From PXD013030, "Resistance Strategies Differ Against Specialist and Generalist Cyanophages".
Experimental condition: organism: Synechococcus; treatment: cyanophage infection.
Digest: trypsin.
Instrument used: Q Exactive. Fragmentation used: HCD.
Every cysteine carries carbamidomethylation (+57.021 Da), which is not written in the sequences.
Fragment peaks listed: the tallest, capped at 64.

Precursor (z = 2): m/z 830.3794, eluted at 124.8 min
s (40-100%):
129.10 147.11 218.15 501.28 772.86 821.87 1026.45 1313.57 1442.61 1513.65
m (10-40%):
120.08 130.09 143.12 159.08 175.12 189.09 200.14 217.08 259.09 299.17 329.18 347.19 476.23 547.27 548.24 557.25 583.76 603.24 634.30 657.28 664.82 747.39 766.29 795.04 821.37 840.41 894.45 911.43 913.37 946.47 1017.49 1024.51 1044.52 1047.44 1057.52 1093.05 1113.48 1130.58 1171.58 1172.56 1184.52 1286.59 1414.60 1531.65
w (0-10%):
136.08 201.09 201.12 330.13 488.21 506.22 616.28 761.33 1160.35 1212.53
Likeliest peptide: DTDRDYFLSAEEAK (almost certain, 99%)
Molecular formula: C71H106N18O28 | Error: +1.1 ppm | Backbone bonds with an ion: 13 of 13 | Order not fixed by the main ion series: none
Peak annotations: F immonium = 120.08; y1-H2O = 129.10; y1-NH3 = 130.09; Y immonium = 136.08; y1 = 147.11; internal SA = 159.08; a2 = 189.09; y2-H2O = 200.14; internal AE = 201.09; y2-NH3 = 201.12; b2 = 217.08; y2 = 218.15; internal EE = 259.09; y3-H2O = 329.18; internal AEE = 330.13; y3 = 347.19; y4 = 476.23; b4 = 488.21; y5 = 547.27; b9-H2O++ = 548.24; b9++ = 557.25; b10-H2O++ = 583.76; b5 = 603.24; y6 = 634.30; b11++ = 657.28; y11++ = 664.82; y7 = 747.39; y13++ = 772.86; parent-H2O++ = 821.37; parent-NH3++ = 821.87; y8 = 894.45; b7 = 913.37; b8 = 1026.45; y9 = 1057.52; b9 = 1113.48; b10 = 1184.52; b11 = 1313.57; a12 = 1414.60; b12 = 1442.61; b13 = 1513.65